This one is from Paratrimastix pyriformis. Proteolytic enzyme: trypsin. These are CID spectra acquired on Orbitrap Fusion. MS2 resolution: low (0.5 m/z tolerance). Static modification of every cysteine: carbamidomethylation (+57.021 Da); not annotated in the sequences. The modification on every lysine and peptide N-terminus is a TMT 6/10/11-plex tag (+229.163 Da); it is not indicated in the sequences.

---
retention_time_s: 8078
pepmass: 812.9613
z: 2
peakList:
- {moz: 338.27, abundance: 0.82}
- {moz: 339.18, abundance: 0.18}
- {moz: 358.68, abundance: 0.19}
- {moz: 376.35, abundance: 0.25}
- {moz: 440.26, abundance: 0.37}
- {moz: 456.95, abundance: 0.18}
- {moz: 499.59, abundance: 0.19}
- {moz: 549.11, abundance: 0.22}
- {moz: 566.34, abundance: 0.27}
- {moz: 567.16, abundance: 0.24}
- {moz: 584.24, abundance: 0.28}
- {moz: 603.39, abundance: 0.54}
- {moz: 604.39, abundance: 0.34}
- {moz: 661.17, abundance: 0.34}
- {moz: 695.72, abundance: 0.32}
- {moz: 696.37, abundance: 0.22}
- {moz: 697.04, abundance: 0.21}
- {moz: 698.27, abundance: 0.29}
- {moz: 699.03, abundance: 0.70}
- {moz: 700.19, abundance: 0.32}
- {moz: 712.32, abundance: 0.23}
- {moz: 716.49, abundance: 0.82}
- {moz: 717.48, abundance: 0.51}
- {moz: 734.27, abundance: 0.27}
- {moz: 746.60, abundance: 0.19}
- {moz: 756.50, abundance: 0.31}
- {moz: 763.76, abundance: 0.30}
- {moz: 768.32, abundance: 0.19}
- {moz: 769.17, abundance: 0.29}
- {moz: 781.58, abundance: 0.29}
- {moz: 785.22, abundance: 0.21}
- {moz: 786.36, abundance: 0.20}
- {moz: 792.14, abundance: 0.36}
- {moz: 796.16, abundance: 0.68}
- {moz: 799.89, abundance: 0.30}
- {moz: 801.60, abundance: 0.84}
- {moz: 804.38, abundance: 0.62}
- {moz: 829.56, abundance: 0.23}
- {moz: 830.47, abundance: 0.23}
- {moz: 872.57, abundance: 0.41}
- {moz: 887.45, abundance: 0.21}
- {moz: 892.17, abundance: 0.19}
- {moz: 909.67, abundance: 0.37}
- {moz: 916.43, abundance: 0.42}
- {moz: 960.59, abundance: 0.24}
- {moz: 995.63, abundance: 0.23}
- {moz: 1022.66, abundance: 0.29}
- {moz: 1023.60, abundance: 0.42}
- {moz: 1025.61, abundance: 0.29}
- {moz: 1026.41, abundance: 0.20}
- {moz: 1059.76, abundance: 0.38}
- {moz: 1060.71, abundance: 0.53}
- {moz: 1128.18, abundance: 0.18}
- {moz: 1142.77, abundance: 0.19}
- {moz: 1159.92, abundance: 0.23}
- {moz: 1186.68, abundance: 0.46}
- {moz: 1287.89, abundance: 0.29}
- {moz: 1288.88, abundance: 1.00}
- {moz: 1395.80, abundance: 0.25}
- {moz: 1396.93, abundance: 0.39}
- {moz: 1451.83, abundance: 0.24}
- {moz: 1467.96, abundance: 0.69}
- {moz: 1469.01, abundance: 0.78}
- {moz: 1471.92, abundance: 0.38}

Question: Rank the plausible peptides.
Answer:
* PIYILTEVEYR	0.99

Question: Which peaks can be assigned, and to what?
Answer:
ion	m/z
y2	338.27
y4	566.34
y6	796.16
y7	909.67
y8	1022.66
b2	440.26
b3	603.39
b4	716.49
b5	829.56
b7	1059.76
b9	1287.89
prec-H2O++	804.38